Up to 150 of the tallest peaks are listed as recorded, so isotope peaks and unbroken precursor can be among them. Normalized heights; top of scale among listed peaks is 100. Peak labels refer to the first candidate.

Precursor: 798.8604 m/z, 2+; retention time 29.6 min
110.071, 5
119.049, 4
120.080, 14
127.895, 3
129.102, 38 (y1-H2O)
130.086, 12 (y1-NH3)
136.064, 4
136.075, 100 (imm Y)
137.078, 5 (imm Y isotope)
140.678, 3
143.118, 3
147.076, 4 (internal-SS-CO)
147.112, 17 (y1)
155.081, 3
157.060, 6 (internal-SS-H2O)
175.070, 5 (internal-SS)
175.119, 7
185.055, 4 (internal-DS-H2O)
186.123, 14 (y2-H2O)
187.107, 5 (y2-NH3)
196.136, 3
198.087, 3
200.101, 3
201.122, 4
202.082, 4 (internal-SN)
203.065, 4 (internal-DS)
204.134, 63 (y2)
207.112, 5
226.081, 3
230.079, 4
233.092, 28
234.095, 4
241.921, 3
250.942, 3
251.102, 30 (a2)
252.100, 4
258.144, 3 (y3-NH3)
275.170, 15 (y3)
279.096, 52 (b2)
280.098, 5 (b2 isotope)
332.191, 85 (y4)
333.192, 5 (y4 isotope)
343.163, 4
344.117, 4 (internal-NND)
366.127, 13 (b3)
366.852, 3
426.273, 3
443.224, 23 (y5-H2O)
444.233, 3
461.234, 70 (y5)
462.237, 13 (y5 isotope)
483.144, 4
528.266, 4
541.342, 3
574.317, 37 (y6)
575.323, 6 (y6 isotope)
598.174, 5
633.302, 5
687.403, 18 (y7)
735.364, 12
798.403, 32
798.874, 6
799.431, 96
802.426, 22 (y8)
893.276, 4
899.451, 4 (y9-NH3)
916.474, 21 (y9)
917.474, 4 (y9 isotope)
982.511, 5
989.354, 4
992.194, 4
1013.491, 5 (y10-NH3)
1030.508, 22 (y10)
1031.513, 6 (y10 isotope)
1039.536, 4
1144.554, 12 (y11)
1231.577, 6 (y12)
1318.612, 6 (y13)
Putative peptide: YDSSNNNDLIEGAGK 0.99
Bonds covered: 13 of 14; Order taken from the database: Y1-D2

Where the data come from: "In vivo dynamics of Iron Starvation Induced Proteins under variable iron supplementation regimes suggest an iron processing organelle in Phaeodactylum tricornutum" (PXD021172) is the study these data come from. Taxon: Phaeodactylum tricornutum. Sample details: material: cells. Cleaved with trypsin. Mass spectrometer: Q Exactive Plus.